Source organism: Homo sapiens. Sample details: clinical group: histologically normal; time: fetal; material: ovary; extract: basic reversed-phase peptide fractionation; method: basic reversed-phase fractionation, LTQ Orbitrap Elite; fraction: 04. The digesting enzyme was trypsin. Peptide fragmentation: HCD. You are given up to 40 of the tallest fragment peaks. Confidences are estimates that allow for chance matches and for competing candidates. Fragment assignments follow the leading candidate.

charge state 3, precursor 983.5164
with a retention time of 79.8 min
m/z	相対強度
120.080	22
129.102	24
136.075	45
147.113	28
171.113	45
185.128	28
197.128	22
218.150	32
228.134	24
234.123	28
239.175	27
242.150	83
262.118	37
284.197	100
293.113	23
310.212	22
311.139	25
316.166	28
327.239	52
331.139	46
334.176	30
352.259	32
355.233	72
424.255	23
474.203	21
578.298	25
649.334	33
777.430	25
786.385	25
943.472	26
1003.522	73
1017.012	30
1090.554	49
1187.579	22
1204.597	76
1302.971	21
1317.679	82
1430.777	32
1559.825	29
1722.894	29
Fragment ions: {"284.197": "b3", "242.150": "internal-GLA", "1317.679": "y12", "1204.597": "y11", "1003.522": "y9", "355.233": "b4", "327.239": "a4", "1090.554": "y10", "171.113": "b2", "136.075": "imm(Y)", "262.118": "internal-NF", "649.334": "y6", "1430.777": "y13", "218.150": "y2", "334.176": "internal-FSV", "1017.012": "y17²⁺", "1559.825": "y14", "316.166": "y6-H2O²⁺", "147.113": "y1", "234.123": "internal-NF-CO", "185.128": "internal-LA", "943.472": "y16²⁺", "777.430": "y7", "311.139": "internal-FY", "578.298": "y5", "228.134": "internal-LN", "129.102": "y1-H2O", "293.113": "internal-YE", "1187.579": "y11-NH3", "120.080": "imm(F)", "474.203": "internal-FYY"}
First choice: LGLALNFSVFYYEILNSPEKAC(+57.02)SLAK picked at isotope +1 (prob. 90%)
Elemental formula: C137H211N31O39S; Theoretical neutral mass: 2946.5201 Da; Share of listed intensity explained: 83%; Cleavages seen: 16 of 25; Measured neutral mass: 2947.527 Da (M+1 peak); Order not fixed by the main ion series: L1-G2, L5-V9, P18-E19, C22-L24